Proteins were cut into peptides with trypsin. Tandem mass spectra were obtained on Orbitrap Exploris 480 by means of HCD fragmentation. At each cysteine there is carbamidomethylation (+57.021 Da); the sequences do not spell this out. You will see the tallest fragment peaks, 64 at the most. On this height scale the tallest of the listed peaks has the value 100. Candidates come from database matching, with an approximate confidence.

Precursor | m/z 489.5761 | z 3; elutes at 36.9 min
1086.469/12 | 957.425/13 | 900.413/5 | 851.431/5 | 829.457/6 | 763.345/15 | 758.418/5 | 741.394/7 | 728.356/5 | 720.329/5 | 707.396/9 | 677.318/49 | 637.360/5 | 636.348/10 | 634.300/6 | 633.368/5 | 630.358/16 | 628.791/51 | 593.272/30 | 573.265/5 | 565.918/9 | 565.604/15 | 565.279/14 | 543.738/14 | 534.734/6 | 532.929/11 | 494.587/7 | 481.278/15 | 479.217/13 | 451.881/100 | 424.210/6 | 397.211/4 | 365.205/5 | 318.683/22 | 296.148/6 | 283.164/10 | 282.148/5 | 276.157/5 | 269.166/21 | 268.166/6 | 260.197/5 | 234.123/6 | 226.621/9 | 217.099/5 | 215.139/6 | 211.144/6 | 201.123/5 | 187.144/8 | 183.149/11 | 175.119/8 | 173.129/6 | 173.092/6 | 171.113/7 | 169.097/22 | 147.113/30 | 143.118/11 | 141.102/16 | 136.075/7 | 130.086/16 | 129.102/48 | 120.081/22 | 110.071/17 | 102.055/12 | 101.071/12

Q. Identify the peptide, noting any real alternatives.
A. LPAVEGHEEQTEK (confidence 99%)

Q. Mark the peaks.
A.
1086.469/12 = y9 | 957.425/13 = y8 | 900.413/5 = y7 | 851.431/5 = ? | 829.457/6 = ? | 763.345/15 = y6 | 758.418/5 = ? | 741.394/7 = ? | 728.356/5 = ? | 720.329/5 = ? | 707.396/9 = ? | 677.318/49 = y12++ | 637.360/5 = ? | 636.348/10 = ? | 634.300/6 = y5 | 633.368/5 = ? | 630.358/16 = ? | 628.791/51 = y11++ | 593.272/30 = y10++ | 573.265/5 = ? | 565.918/9 = ? | 565.604/15 = ? | 565.279/14 = ? | 543.738/14 = y9++ | 534.734/6 = y9-H2O++ | 532.929/11 = ? | 494.587/7 = ? | 481.278/15 = ? | 479.217/13 = y8++ | 451.881/100 = y12+++ | 424.210/6 = ? | 397.211/4 = PAVE internal | 365.205/5 = ? | 318.683/22 = ? | 296.148/6 = ? | 283.164/10 = ? | 282.148/5 = ? | 276.157/5 = y2 | 269.166/21 = ? | 268.166/6 = PAV internal | 260.197/5 = ? | 234.123/6 = ? | 226.621/9 = ? | 217.099/5 = ? | 215.139/6 = ? | 211.144/6 = b2 | 201.123/5 = ? | 187.144/8 = ? | 183.149/11 = a2 | 175.119/8 = ? | 173.129/6 = ? | 173.092/6 = ? | 171.113/7 = ? | 169.097/22 = ? | 147.113/30 = y1 | 143.118/11 = ? | 141.102/16 = ? | 136.075/7 = ? | 130.086/16 = y1-NH3 | 129.102/48 = y1-H2O | 120.081/22 = ? | 110.071/17 = immonium H | 102.055/12 = immonium E | 101.071/12 = immonium Q
Probably mixed in: RAHSIAAQGGINAAK, charge 3, m/z 488.94; its peaks: b3 365.205, y7 630.358, b7 707.396, y8 758.418, y9 829.457